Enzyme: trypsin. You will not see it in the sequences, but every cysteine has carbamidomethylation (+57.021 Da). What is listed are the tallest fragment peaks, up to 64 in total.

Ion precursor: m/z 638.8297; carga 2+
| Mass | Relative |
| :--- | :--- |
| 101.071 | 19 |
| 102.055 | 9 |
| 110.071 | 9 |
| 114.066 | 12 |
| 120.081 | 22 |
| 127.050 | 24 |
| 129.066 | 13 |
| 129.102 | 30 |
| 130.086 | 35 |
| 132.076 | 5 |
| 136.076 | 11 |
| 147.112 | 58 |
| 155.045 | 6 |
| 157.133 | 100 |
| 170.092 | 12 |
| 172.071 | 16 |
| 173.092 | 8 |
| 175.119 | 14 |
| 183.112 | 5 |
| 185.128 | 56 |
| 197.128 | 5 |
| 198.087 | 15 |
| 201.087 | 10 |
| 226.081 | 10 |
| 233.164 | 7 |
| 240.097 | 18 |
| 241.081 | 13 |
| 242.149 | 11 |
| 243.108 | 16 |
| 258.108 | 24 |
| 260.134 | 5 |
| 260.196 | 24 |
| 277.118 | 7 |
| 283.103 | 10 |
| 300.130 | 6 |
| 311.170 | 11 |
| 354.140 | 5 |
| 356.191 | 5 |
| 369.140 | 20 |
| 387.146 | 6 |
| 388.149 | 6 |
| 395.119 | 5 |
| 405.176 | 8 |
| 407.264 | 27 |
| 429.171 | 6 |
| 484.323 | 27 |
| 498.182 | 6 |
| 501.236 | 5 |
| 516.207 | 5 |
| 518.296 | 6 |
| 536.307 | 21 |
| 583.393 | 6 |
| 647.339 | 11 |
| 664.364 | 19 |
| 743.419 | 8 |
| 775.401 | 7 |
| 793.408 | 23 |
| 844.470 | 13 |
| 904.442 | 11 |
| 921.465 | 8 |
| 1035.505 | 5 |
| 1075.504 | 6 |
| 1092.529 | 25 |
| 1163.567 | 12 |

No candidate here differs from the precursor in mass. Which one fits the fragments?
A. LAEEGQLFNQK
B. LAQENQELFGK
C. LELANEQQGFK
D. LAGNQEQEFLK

D, sequence LAGNQEQEFLK.

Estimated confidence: 0.99
Peak labels:
a2 157.133
y1 147.112
b2 185.128
y1-NH3 130.086
y1-H2O 129.102
y3 407.264
y9 1092.529
internal QE 258.108
y2 260.196
y6 793.408
imm(F) 120.081
y4 536.307
imm(Q) 101.071
y5 664.364
internal QE-H2O 240.097
internal GN 172.071
internal NQ 243.108
internal AG 129.066
y10 1163.567
b3 242.149
y5-NH3 647.339
y7-NH3 904.442
imm(E) 102.055
y7 921.465
internal QEF 405.176
internal EF 277.118
y6-H2O 775.401
y4-H2O 518.296
y9-NH3 1075.504
internal GNQ 300.130
internal GNQE 429.171
y8 1035.505
b4 356.191